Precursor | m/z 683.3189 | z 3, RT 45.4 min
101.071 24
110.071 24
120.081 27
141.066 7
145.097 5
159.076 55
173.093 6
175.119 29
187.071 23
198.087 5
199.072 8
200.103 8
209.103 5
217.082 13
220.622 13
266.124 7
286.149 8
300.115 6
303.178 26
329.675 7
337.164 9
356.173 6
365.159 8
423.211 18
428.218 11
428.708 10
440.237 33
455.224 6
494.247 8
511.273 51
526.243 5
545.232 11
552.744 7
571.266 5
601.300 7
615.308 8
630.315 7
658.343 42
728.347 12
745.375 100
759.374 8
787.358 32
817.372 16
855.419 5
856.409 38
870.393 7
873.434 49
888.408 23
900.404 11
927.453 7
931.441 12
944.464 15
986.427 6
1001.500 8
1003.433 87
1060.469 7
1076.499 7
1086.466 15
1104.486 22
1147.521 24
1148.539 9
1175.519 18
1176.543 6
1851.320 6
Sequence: DASDRLETDTAQSFAHQR
Confidence: very strong
Elemental formula: C83H130N28O33 | Share of listed intensity explained: 87% | Protein: HD domain-containing protein (FQA18_16335, A0A558G785) | Taxon: Haloferax volcanii | Observed mass: 2046.935 Da | Order not fixed by the main ion series: D1-A2, S3-R5, L6-E7
Fragment annotation: 101.071 [imm(Q)] | 110.071 [imm(H)] | 120.081 [imm(F)] | 145.097 [internal TA-CO] | 159.076 [a2] | 173.093 [internal TA] | 175.119 [y1] | 187.071 [b2] | 199.072 [internal TD-H2O] | 200.103 [internal AQ] | 209.103 [internal AH] | 217.082 [internal TD] | 220.622 [y3++] | 266.124 [internal HQ] | 286.149 [y2-NH3] | 303.178 [y2] | 329.675 [y5++] | 337.164 [internal AHQ] | 356.173 [internal FAH] | 423.211 [y3-NH3] | 428.218 [y7-H2O++] | 428.708 [y7-NH3++] | 440.237 [y3] | 494.247 [y4-NH3] | 511.273 [y4] | 545.232 [b5] | 552.744 [b10++] | 658.343 [y5] | 728.347 [y6-NH3] | 745.375 [y6] | 787.358 [b7] | 855.419 [y7-H2O] | 856.409 [y7-NH3] | 870.393 [b8-H2O] | 873.434 [y7] | 888.408 [b8] | 927.453 [y8-NH3] | 931.441 [y16++] | 944.464 [y8] | 1003.433 [b9] | 1086.466 [b10-H2O] | 1104.486 [b10] | 1147.521 [a11] | 1175.519 [b11]

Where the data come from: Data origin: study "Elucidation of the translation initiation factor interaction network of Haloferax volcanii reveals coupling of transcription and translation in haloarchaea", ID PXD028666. Sample: Haloferax volcanii. Experimental condition: material: cytoplasmic extract, nickel affinity eluate; extract: His6-tag co-affinity isolation, tryptic digest. Digestion protease: trypsin. Instrument used: LTQ Orbitrap Velos. Fragmentation used: HCD.